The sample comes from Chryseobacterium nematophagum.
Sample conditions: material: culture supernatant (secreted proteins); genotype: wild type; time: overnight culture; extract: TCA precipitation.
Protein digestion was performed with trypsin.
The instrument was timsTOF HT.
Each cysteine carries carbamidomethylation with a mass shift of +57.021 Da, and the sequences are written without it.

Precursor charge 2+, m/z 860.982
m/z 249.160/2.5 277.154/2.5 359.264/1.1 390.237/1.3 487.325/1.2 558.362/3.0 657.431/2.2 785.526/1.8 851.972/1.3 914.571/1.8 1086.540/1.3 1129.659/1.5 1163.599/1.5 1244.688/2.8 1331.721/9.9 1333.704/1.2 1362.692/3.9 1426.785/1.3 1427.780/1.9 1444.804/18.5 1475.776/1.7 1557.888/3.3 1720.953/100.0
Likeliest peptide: YILSDNTQ(deam)KVAQIVK - 95%
Mods: deamidation on Q8 | Formula: C77H129N19O25 | Backbone bonds with an ion: 12 of 14 | Neutral mass: 1719.949 Da
Matched peaks: precursor (1720.953) | y13 (1444.804) | y12 (1331.721) | b12 (1362.692) | y14 (1557.888) | y5 (558.362) | y11 (1244.688) | a2 (249.160) | b2 (277.154) | y6 (657.431) | y13-NH3 (1427.780) | y7 (785.526) | y8 (914.571) | b13 (1475.776) | b10 (1163.599) | y10 (1129.659) | precursor-H2O^2+ (851.972) | y13-H2O (1426.785) | b3 (390.237) | y4 (487.325) | y3 (359.264)